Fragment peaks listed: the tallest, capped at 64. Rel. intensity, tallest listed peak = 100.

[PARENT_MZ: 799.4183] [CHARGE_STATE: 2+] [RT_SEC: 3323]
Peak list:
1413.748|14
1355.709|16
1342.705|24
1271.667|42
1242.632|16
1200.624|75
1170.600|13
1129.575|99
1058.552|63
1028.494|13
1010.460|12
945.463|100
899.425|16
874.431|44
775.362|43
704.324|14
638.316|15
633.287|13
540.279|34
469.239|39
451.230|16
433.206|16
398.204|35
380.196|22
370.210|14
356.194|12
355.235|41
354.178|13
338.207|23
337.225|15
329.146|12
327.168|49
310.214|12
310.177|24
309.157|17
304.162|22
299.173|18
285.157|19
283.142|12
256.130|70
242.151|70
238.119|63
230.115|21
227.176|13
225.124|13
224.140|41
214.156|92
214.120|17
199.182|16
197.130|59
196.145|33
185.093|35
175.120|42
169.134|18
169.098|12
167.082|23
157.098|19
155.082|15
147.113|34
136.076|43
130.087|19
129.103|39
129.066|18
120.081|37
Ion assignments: 157.098 a(2)+; 167.082 b(2)-H2O+; 175.120 y(1)+; 185.093 b(2)+; 214.120 int. AAA; 230.115 int. SAA; 238.119 b(3)-H2O+; 242.151 int. AVA; 256.130 b(3)+; 285.157 int. AAAA; 299.173 a(4)+; 304.162 y(2)+; 309.157 b(4)-H2O+; 327.168 b(4)+; 355.235 int. AIAV; 370.210 a(5)+; 380.196 b(5)-H2O+; 398.204 b(5)+; 433.206 y(3)+; 451.230 b(6)-H2O+; 469.239 b(6)+; 540.279 b(7)+; 633.287 y(5)+; 704.324 y(6)+; 775.362 y(7)+; 874.431 y(8)+; 945.463 y(9)+; 1058.552 y(10)+; 1200.624 y(12)+; 1271.667 y(13)+; 1342.705 y(14)+; 1413.748 y(15)+
Hits: {"PSAAAAAIAVAAAEEER": "99%"}
Molecular formula: C67H112N20O25
Calculated mass: 1596.8107 Da
Precursor error: +7.1 ppm
Bonds covered: 14 of 16
Taxon: Homo sapiens
Order not shown by the fragments: P1-S2, A13-E14

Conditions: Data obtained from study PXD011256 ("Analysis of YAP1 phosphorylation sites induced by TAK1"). Sample origin: Homo sapiens. The sample: strain: HEK293T; material: cells; genotype: Flag-YAP with HA-TAK1 overexpression; extract: anti-Flag immunoprecipitate (YAP). The enzyme used for digestion was trypsin. Instrument = LTQ Orbitrap Elite; fragmentation = HCD.